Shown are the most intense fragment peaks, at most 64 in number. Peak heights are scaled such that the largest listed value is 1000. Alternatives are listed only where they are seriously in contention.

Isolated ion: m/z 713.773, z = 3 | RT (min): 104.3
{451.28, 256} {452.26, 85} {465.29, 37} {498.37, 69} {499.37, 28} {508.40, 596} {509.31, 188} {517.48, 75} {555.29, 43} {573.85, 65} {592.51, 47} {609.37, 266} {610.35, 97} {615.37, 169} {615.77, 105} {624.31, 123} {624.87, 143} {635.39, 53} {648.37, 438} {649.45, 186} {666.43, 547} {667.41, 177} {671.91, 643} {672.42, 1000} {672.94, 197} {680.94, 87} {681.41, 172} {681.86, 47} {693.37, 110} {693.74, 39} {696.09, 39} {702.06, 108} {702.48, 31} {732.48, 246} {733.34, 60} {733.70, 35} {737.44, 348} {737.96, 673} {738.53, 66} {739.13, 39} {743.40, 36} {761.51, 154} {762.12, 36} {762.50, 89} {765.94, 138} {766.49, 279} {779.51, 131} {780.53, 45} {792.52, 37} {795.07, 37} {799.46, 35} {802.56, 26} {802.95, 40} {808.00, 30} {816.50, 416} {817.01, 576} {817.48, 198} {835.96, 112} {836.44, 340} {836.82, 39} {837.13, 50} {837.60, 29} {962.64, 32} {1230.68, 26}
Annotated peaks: 451.28 = y1+, 508.40 = y2+, 609.37 = y3+, 666.43 = y4+, 779.51 = y5+, 732.48 = b4+, 517.48 = b7++, 573.85 = b8++, 624.31 = b9++, 681.41 = b10++, 737.44 = b11++, 765.94 = b12++, 816.50 = b13++, 648.37 = y4-H2O+, 761.51 = y5-H2O+, 1230.68 = b9-NH3+, 671.91 = b10-H2O++, 835.96 = b14-H2O++, 615.37 = b3-H2O+ or b9-H2O++, 452.26 = y1+ 13C, 509.31 = y2+ 13C, 610.35 = y3+ 13C, 667.41 = y4+ 13C, 733.34 = b4+ 13C, 780.53 = y5+ 13C
Peptide call: (+304.21)-QSIVPGFLTLIGTGK(+304.21)
How sure: 0.90
Next best: none close
Calculated mass: 2138.2960 Da
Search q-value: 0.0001
Measured neutral mass: 2138.297 Da
Order not fixed by the main ion series: Q1-V4, P5-F7

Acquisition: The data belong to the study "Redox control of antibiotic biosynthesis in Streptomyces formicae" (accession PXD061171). Sample: Streptomyces formicae. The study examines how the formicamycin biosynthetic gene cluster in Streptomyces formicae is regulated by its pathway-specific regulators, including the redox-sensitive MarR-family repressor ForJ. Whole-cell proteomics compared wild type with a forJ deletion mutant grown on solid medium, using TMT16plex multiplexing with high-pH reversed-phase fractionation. The sample: material: whole-cell biomass; medium: SFM agar; time: 5 days growth. The digest was prepared with trypsin. Instrument and fragmentation method: Orbitrap Eclipse, CID. Fragment m/z values are accurate only to about 0.5.